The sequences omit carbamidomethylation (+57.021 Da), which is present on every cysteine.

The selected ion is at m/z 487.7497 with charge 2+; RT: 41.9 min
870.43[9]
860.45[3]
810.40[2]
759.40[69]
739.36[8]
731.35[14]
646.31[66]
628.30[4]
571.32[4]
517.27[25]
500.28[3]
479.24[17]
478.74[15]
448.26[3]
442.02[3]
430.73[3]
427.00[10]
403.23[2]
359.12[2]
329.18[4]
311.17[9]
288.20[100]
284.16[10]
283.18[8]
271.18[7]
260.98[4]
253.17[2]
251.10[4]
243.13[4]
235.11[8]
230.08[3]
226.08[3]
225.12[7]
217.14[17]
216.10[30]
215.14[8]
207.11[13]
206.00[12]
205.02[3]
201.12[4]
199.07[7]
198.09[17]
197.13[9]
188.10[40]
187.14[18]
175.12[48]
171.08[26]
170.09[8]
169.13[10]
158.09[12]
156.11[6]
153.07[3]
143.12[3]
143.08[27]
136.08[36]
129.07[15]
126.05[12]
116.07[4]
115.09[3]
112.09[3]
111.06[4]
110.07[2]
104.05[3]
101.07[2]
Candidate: NTLENDLR
Match probability: 99%
Elemental formula: C39H67N13O16
Monoisotopic mass: 973.4829 Da
Precursor mass error: +2.0 ppm
Bond coverage: 7 of 7
Observed mass: 973.485 Da
Order not fixed by the main ion series: none
Matched peaks: 288.20 y2+; 759.40 y6+; 646.31 y5+; 175.12 y1+; 188.10 a2+; 216.10 b2+; 517.27 y4+; 187.14 int. TL-CO; 479.24 prec-NH3++; 198.09 b2-H2O+; 478.74 prec-H2O++; 158.09 y1-NH3+; 311.17 b3-H2O+; 197.13 int. TL-H2O; 215.14 int. TL; 271.18 y2-NH3+; 199.07 b2-NH3+; 225.12 int. LE-H2O; 628.30 y5-H2O+; 329.18 b3+; 243.13 int. LE; 230.08 int. ND; 860.45 y7+; 112.09 imm R-NH3; 430.73 y7++; 403.23 y3+; 359.12 int. END

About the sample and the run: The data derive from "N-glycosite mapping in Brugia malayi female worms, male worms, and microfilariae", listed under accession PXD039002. Derived from Brugia malayi. Experimental condition: material: whole worms; time: adult female; treatment: PNGase F deglycosylation in 18O water; extract: total tryptic peptides (no enrichment). Cleavage enzyme: trypsin. Data were collected with HCD fragmentation on Q Exactive.